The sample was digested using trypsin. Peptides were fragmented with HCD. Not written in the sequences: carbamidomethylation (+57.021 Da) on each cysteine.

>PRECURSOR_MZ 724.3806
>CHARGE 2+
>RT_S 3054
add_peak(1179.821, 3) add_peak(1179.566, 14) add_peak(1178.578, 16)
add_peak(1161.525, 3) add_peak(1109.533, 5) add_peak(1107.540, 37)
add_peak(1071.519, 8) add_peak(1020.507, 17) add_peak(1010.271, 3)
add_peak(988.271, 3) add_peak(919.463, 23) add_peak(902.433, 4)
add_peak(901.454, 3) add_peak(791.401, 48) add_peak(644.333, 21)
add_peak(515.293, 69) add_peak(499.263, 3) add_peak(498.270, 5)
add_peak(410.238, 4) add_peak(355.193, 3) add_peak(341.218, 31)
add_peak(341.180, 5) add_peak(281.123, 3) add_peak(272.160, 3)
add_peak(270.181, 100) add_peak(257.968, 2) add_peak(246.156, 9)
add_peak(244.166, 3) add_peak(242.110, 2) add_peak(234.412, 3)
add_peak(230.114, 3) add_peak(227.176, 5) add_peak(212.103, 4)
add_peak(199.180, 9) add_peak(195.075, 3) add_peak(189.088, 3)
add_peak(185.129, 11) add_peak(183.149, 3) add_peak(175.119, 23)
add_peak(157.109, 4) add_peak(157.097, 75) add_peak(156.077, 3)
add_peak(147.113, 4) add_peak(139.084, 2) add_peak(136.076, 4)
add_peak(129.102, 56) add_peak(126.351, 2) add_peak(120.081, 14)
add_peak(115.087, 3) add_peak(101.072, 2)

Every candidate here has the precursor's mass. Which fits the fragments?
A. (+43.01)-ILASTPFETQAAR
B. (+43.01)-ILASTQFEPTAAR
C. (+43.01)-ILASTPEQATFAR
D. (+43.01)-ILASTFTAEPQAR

Candidate B: (+43.01)-ILASTQFEPTAAR.

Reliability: 0.99
Identified fragments: 101.072 -> Imm-Q, 120.081 -> Imm-F, 129.102 -> a1+, 157.097 -> b1+, 157.109 -> y1-H2O+, 175.119 -> y1+, 185.129 -> internal LA, 189.088 -> internal ST, 212.103 -> internal TQ-H2O, 230.114 -> internal TQ, 246.156 -> y2+, 270.181 -> b2+, 272.160 -> internal LAS, 341.180 -> internal PTAA, 341.218 -> b3+, 410.238 -> b4-H2O+, 498.270 -> y5-NH3+, 515.293 -> y5+, 644.333 -> y6+, 791.401 -> y7+, 901.454 -> y8-H2O+, 902.433 -> y8-NH3+, 919.463 -> y8+, 1020.507 -> y9+, 1107.540 -> y10+, 1178.578 -> y11+